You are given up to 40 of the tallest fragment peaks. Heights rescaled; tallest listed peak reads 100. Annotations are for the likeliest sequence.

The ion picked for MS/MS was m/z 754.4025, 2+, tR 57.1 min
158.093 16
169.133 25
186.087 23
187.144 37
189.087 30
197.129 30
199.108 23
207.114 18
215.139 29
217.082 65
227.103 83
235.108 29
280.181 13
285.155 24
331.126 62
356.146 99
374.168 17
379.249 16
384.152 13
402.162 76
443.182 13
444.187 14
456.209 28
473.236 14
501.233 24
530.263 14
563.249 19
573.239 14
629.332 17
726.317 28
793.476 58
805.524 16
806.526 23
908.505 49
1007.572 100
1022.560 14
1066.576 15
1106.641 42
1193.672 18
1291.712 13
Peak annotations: 1007.57 y9 | 402.16 b4 | 217.08 b2 | 331.13 b3 | 793.48 y7 | 908.51 y8 | 1106.64 y10 | 189.09 a2 | 285.16 int NAV | 501.23 b5 | 186.09 int NA | 374.17 a4 | 379.25 y3 | 158.09 int NA-28 | 473.24 a5 | 1291.71 y12 | 280.18 y2 | 384.15 b4-18
Possible peptides:
- SENAVVDGPFLVEK(+4) - 0.99
Modifications: a SILAC label on K14
Elemental formula: C67H102[2H]4N16O23
Intensity explained: 52%
Bonds covered: 8 of 13
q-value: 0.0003
Source protein: NHL repeat-containing protein 2 (NHLRC2, Q8NBF2)
Residues: 574-587
Species: Homo sapiens

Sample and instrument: Species: Homo sapiens. Peptides were produced with trypsin as the protease. Spectra were acquired by HCD fragmentation; the instrument was Q Exactive Plus.